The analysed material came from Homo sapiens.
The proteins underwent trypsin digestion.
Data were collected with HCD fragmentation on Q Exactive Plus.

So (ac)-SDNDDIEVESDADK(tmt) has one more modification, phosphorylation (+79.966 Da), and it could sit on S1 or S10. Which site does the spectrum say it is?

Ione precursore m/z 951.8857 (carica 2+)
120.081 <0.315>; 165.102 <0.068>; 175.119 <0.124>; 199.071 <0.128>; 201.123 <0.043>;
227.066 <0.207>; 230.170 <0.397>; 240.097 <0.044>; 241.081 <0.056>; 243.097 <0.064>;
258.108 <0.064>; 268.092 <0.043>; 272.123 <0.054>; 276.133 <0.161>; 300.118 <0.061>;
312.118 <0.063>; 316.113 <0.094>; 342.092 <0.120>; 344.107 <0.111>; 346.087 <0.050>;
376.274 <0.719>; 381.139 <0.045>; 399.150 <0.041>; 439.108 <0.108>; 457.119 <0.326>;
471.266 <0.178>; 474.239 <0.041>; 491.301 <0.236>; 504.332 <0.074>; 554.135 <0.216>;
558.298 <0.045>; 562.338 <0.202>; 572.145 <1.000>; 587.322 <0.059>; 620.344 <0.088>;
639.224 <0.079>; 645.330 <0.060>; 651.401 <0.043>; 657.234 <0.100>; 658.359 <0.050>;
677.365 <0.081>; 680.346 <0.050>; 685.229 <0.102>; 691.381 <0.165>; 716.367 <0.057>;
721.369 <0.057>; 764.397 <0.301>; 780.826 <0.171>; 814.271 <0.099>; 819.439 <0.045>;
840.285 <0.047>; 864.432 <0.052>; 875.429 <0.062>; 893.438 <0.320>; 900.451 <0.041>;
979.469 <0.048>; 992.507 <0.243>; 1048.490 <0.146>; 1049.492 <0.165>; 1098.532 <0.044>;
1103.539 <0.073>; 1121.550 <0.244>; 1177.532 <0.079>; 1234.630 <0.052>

y(5) at 764.397, y(6) at 893.438 and y(8) at 1121.550 can be matched with the modification on S1, but not with it on S10. With the modification at S1, the peptide reads (ac)-S(ph)DNDDIEVESDADK(tmt).

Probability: 98%
Assignments: 376.274 (y(1)), 230.170 (tag ion), 893.438 (y(6)), 764.397 (y(5)), 1121.550 (y(8)), 992.507 (y(7)), 491.301 (y(2)), 227.066 (b(2)-98), 562.338 (y(3)), 677.365 (y(4)), 1103.539 (y(8)-18), 875.429 (y(6)-18), 1234.630 (y(9))